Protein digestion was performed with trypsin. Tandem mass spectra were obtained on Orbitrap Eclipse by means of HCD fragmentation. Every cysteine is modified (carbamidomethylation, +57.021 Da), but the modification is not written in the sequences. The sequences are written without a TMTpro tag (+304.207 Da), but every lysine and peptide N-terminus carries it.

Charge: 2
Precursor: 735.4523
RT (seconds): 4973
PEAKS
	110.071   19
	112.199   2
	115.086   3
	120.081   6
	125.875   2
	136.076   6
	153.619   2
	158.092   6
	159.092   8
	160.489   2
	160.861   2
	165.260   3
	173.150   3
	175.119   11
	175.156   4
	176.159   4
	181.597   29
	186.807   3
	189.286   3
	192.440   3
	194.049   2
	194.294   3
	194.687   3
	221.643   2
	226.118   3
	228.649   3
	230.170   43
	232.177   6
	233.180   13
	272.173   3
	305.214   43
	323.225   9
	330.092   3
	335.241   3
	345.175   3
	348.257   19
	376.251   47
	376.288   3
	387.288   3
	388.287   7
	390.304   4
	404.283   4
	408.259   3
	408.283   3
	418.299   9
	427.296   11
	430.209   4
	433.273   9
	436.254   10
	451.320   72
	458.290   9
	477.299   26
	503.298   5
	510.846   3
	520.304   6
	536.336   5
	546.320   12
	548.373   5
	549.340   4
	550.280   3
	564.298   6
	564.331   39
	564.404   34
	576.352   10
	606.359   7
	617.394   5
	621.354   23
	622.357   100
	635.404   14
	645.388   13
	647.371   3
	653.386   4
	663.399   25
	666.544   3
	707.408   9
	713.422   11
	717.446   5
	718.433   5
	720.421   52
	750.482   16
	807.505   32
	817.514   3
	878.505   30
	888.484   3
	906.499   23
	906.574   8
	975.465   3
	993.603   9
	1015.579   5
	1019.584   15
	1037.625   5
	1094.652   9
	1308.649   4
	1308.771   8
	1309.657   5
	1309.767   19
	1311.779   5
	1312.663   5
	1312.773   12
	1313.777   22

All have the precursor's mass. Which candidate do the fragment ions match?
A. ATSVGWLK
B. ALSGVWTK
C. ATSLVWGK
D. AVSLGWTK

Answer: A

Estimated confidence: very strong, 99%
Annotated peaks: y1 451.320 | b5 720.421 | b1 376.251 | cleaved tag 305.214 | b3 564.331 | y2 564.404 | y4 807.505 | a6 878.505 | b2 477.299 | b4 663.399 | b6 906.499 | a1 348.257 | y3 750.482 | b7 1019.584 | a4 635.404 | b4-H2O 645.388 | b3-H2O 546.320 | y7 1094.652 | y6 993.603 | y5 906.574 | Imm-W 159.092 | a3 536.336 | SVGW internal 430.209 | b6-H2O 888.484 | TSVG internal 345.175